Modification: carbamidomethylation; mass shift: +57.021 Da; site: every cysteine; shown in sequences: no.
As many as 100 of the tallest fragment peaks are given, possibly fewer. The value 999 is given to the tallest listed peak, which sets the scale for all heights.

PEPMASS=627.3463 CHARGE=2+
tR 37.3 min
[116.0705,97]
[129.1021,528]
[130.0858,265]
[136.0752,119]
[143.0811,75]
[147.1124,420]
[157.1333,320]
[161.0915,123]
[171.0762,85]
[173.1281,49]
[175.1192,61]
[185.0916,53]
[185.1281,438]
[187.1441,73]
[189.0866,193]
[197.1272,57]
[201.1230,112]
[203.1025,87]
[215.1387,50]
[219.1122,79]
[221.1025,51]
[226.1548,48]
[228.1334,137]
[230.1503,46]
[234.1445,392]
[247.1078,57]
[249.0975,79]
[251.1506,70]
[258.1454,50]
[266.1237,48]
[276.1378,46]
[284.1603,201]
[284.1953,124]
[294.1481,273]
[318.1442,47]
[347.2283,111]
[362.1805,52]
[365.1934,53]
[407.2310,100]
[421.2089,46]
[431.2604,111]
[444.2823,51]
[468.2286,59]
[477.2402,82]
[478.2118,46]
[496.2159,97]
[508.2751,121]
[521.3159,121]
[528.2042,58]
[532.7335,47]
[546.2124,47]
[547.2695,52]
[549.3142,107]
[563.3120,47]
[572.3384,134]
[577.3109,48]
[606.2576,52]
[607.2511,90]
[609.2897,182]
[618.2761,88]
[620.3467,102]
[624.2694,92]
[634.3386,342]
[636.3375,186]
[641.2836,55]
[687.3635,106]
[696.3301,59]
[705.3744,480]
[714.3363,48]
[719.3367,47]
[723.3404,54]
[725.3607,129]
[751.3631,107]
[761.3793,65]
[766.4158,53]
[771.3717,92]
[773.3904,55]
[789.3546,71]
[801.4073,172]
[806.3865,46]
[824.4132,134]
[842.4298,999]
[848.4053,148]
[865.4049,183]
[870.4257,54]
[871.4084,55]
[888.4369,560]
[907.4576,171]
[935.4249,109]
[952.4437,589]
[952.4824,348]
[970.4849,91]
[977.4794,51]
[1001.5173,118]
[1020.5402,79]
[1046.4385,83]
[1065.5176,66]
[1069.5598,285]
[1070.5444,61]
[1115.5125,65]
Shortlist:
- ALVQHAGTELSK	almost certain, 99%
Molecular formula: C54H92N16O18; Error: +0.4 ppm; Cleavages seen: 9 of 11; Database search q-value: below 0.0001; Protein: Apolipophorin-III (g.8999, A0A1B6G7A4); Observed mass: 1252.678 Da; Residues the ladder does not order: A1-L2, T8-E9
Labelled peaks:
mz,ion
147.1124,y1 +K
234.1445,y2 +S
347.2283,y3 +L
577.3109,y5 +TE
634.3386,y6 +G
705.3744,y7 +A
842.4298,y8 +H
970.4849,y9 +Q
1069.5598,y10 +V
185.1281,b2 +AL
284.1953,b3 +V
549.3142,b5 +QH
620.3467,b6 +A
907.4576,b9 +GTE
1020.5402,b10 +L
129.1021,y1-H2O
130.0858,y1-NH3
687.3635,y7-H2O
824.4132,y8-H2O
952.4824,y9-H2O
477.2402,y9-NH3++
761.3793,b8-NH3
157.1333,a2
521.3159,a5
173.1281,internal-LS-CO
201.1230,internal-LS
228.1334,internal-VQ
266.1237,internal-QH
365.1934,internal-VQH
Likely also present: STISNDGATIM[+15.9949]K, 2+, precursor 627.31. Ions: b2 189.0866, y2 294.1481, y3 407.2310, y4 508.2751, y6 636.3375, y7 751.3631, y8 865.4049, y10 1065.5176

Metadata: Conditions of this sample: organism: Cuerna striata; material: spermatostyles (pooled from several males); extract: SDS-PAGE gel slice, in-gel tryptic digest; fraction: gel slice 3. Peptides were generated by digestion with trypsin. Measured on Orbitrap Fusion Lumos.